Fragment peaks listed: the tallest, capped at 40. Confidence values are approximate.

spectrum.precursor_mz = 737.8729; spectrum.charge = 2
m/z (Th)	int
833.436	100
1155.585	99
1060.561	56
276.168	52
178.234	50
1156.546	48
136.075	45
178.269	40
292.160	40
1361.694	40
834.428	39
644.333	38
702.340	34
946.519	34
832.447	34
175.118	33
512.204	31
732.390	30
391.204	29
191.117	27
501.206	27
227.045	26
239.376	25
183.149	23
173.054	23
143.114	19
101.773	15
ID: IGDENLTDIIN[Deamidated]TR [confident]
PTMs: deamidation on N11
Explained intensity: 32%
Measured neutral mass: 1473.731 Da
Identified fragments: y1 at 175.118; y2 at 276.168; b5-NH3 at 512.204; y6 at 732.390; y7 at 833.436; y8 at 946.519; y9 at 1060.561

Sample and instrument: Sample conditions: organism: Saccharomyces cerevisiae. Digestion was done with trypsin. Precursor fragmentation: HCD.